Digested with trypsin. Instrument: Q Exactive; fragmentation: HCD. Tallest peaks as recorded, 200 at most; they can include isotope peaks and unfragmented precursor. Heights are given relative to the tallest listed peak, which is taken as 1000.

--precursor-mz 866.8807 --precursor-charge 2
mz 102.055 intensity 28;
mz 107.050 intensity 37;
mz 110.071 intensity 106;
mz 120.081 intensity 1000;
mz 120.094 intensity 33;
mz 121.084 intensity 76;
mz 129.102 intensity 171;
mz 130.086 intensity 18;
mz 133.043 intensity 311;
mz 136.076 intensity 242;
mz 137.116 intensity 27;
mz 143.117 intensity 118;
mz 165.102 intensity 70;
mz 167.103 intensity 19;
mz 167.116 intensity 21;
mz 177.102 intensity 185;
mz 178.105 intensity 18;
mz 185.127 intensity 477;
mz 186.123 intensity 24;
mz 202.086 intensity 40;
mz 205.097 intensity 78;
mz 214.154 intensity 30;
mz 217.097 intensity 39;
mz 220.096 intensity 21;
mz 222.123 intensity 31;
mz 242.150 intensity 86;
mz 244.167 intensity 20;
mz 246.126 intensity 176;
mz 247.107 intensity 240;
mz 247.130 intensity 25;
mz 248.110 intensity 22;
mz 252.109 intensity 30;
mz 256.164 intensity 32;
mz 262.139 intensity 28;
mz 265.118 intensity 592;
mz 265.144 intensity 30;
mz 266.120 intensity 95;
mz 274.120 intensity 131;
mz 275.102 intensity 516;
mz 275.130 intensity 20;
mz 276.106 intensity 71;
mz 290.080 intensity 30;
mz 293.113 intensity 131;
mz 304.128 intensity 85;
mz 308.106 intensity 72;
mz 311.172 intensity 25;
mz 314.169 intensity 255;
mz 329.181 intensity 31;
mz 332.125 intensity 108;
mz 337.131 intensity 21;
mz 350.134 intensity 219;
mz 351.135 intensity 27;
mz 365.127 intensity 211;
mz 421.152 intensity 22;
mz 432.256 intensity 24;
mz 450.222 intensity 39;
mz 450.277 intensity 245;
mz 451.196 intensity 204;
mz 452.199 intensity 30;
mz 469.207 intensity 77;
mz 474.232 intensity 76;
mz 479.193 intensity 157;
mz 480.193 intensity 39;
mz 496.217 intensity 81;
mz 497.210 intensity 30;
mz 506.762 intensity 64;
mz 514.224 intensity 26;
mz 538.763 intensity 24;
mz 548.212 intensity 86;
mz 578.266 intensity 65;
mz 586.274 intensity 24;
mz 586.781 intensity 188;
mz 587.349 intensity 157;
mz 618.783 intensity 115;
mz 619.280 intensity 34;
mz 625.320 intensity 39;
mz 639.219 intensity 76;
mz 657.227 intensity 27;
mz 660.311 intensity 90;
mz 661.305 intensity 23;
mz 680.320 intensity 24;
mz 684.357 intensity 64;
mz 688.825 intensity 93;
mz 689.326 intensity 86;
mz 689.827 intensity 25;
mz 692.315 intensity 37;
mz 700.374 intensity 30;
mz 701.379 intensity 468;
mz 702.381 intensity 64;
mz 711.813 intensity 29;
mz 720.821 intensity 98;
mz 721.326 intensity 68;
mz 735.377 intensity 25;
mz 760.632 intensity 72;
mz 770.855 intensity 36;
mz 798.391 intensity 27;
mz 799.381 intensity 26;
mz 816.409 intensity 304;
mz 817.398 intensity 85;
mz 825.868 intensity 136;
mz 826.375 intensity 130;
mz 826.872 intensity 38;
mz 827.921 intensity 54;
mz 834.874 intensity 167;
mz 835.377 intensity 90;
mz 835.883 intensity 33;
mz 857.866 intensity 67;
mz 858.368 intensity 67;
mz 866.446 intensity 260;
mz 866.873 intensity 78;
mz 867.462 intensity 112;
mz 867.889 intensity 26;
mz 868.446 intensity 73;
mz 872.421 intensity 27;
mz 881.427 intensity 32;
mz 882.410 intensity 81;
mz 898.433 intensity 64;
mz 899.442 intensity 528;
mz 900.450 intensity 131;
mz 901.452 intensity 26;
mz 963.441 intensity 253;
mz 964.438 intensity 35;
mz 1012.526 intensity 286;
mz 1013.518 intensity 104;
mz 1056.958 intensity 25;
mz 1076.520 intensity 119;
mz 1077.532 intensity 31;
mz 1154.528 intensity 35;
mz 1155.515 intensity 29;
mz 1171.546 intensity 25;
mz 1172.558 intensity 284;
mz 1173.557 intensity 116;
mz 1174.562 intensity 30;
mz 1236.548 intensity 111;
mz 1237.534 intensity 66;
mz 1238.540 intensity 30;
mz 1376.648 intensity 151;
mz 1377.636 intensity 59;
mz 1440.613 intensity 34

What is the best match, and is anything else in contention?
EYGFC(cam)IM(ox)DNHK(+8)ER(+10)
ID confidence: near certain
Not ruled out: -

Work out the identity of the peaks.
y1 +R(+10) 185.127 | y2 +E 314.169 | y3 +K(+8) 450.277 | y4 +H 587.349 | y5 +N 701.379 | y6 +D 816.409 | y7 +M(ox) 963.441 | y8 +I 1076.520 | y8++ 538.763 | y9 +C(cam) 1236.548 | y9++ 618.783 | y10++ +F 692.315 | y11++ +G 720.821 | b2 +EY 293.113 | b3 +G 350.134 | b4 +F 497.210 | b5 +C(cam) 657.227 | y1-H2O 167.116 | y5-NH3 684.357 | y6-H2O 798.391 | y6-NH3 799.381 | y7-CH4SO 899.442 | y8-CH4SO 1012.526 | y9-CH4SO 1172.558 | y9-CH4SO++ 586.781 | y11-CH4SO 1376.648 | y11-CH4SO++ 688.825 | y11-H2O++ 711.813 | b2-H2O 275.102 | b3-H2O 332.125 | b4-H2O 479.193 | b5-H2O 639.219 | a1 102.055 | a2 265.118 | a4 469.207 | p-CH4SO++ 834.874 | p-H2O++ 857.866 | p++ 866.873 | GF-CO internal 177.102 | GF internal 205.097 | C(cam)I-CO internal 246.126 | NH internal 252.109 | C(cam)I internal 274.120 | FC(cam) internal 308.106 | GFC(cam) internal 365.127 | H immonium 110.071 | F immonium 120.081 | C(cam) immonium 133.043 | Y immonium 136.076 | F immonium M+1 121.084 | GF-CO internal M+1 178.105 | C(cam)I-CO internal M+1 247.130 | a2 M+1 266.120 | b2-H2O M+1 276.106 | b3 M+1 351.135 | b4-H2O M+1 480.193 | y9++ M+1 619.280 | y11-CH4SO++ M+1 689.326 | y11-CH4SO++ M+2 689.827 | y5 M+1 702.381 | y11++ M+1 721.326 | p-CH4SO++ M+1 835.377 | p-CH4SO++ M+2 835.883 | p-H2O++ M+1 858.368 | y7-CH4SO M+1 900.450 | y7-CH4SO M+2 901.452 | y7 M+1 964.438 | y8 M+1 1077.532 | y9-CH4SO M+1 1173.557 | y9-CH4SO M+2 1174.562

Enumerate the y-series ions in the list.
y1, y2, y3, y4, y5, y6, y7, y8, y9, y10 and y11.

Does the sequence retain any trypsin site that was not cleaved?
There are none.

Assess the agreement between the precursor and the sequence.
That is an error of +0.3 ppm, since the calculated m/z is 866.8805.

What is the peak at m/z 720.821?
The identity of the m/z 720.821 peak is y11++: the last 11 residues (GFCIMDNHKER), charge 2+.